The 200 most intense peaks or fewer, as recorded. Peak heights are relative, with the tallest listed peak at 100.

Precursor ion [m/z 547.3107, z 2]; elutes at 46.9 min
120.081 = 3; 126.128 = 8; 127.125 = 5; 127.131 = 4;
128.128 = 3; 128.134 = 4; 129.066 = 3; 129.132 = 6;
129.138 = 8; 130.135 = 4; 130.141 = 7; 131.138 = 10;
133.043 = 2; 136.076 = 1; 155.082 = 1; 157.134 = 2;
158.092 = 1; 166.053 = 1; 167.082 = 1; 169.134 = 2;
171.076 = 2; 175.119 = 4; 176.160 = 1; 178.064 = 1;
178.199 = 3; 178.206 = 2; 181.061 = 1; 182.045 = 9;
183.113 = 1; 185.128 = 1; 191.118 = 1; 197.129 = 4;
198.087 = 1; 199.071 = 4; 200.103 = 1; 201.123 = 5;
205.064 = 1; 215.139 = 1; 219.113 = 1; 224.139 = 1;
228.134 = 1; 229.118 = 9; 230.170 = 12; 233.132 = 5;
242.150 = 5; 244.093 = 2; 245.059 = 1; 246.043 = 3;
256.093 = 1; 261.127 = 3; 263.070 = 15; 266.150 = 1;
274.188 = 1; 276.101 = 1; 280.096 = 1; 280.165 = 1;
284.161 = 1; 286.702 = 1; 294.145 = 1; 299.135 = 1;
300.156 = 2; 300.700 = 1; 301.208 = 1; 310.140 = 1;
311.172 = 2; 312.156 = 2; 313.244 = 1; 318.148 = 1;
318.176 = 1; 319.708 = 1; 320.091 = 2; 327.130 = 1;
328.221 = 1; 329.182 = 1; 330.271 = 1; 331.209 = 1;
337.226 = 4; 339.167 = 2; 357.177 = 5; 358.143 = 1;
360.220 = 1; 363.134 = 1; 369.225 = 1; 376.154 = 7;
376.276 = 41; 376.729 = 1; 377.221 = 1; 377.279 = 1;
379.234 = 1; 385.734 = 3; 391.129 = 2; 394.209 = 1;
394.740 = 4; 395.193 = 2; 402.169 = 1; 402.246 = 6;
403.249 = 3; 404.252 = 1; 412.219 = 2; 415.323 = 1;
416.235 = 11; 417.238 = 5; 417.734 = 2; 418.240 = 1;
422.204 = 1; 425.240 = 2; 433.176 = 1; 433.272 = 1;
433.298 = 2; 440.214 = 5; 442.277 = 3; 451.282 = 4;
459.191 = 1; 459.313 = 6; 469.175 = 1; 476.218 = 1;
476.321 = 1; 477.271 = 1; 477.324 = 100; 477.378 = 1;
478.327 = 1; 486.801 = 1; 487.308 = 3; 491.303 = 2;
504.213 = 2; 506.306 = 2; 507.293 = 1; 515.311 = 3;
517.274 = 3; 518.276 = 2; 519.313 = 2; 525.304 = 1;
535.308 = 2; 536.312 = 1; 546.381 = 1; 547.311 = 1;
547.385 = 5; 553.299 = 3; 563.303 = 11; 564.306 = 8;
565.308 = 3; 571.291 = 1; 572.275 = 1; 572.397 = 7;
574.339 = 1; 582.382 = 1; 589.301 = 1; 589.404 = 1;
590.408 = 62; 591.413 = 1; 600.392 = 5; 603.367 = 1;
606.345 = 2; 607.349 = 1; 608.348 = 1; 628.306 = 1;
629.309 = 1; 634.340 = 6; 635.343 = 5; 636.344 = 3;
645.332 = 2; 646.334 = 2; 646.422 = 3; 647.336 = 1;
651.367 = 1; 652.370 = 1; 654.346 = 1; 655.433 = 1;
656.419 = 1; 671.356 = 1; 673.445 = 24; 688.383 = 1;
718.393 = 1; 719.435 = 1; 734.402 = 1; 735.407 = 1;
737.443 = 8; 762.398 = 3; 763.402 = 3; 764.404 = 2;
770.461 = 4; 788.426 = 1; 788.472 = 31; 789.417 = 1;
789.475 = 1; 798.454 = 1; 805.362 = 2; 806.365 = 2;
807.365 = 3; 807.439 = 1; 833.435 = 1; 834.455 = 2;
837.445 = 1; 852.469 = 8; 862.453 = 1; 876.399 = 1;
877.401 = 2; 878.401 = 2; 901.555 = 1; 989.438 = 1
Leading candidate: GALDM(ox)LTK(tmt)
Reliability: 0.99
Formula: C44[13C]4H85N10[15N]O15S
Calculated monoisotopic mass: 1092.6052 Da
Precursor error: +1.5 ppm
Intensity explained: 63%
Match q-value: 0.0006
From protein: L-xylulose reductase (Dcxr, Q91X52)
Protein positions: 154-161
Residues whose order the peaks leave open: G1-L3
Fragment assignments: 477.32 y2, 590.41 y3, 376.28 y1, 788.47 y5-CH4SO, 673.45 y4-CH4SO, 263.07 internal-DM(ox), 230.17 intact tag, 131.14 reporter, 229.12 internal-LD, 852.47 y5, 737.44 y4, 126.13 reporter, 129.14 reporter, 130.14 reporter, 376.15 internal-LDM(ox), 572.40 y3-H2O, 459.31 y2-H2O, 129.13 reporter, 357.18 b4, 201.12 internal-LD-CO, 233.13 internal-M(ox)L-CO, 440.21 b5-CH4SO, 127.13 reporter, 242.15 b3, 130.14 reporter, 197.13 internal-LT-H2O, 128.13 reporter, 127.13 reporter, 337.23 y4-CH4SO++, 553.30 b6-CH4SO, 128.13 reporter, 515.31 prec-CH4SO++, 261.13 internal-M(ox)L, 504.21 b5, 339.17 b4-H2O, 157.13 internal-AL-CO, 300.16 internal-ALD, 834.46 y5-H2O, 417.73 y5-H2O++, 360.22 y4-H2O++, 476.22 a5, 418.24 y5-H2O++ 13C, 478.33 y2 13C, 377.28 y1 13C, 591.41 y3 13C, 901.56 y6-CH4SO, 654.35 b7-CH4SO, 224.14 b3-H2O, 369.23 y4++, 185.13 internal-AL, 719.44 y4-H2O, 789.48 y5-CH4SO 13C, 215.14 internal-LT, 329.18 a4, 547.31 prec++

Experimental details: The sample under study is from Mus musculus. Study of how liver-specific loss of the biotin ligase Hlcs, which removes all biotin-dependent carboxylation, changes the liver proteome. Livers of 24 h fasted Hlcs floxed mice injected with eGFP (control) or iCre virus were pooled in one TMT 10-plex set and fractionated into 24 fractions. Sample details: run type: fraction series; material: liver; genotype: Hlcs floxed; time: 24 h fasted; tmt mix: eGFP-injected control and iCre-injected Hlcs liver knockout; fraction: 19. The protease here was trypsin. Fragment spectra were generated by HCD and measured on Orbitrap Fusion Lumos.